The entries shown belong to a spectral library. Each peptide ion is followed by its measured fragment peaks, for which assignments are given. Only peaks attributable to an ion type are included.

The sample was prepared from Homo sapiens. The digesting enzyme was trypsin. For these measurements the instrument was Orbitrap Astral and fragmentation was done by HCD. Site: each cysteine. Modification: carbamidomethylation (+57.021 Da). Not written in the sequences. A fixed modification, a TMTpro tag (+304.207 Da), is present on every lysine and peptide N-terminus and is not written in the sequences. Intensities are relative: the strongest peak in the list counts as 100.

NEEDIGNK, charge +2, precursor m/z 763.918
305.216	17	tag ion
419.259	17	b1
451.321	39	y1
548.301	14	b2
565.363	17	y2
622.390	75	y3
649.355	22	a3
735.466	43	y4
792.367	100	b4
850.490	13	y5
905.453	32	b5
962.496	24	y6-NH3
Posterior probability: 99%

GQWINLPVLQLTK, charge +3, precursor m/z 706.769
159.091	16	Imm-W
305.215	37	tag ion
451.319	100	y1
490.293	19	b2
552.367	73	y2
665.449	28	y3
676.372	37	b3
903.500	65	b5
999.553	15	b6-NH3
1016.587	24	b6
1102.719	16	y7
Posterior probability: 99%

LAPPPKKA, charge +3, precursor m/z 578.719
305.213	35	tag ion
390.301	24	a1
418.299	82	b1
461.337	32	a2
489.335	100	b2
522.357	10	y2
526.363	16	y4²⁺
574.885	83	y5²⁺
586.390	6	b3
623.410	96	y6²⁺
658.932	22	y7²⁺
1051.715	11	y4
1148.767	39	y5
1245.820	22	y6
1316.855	10	y7
Posterior probability: 98%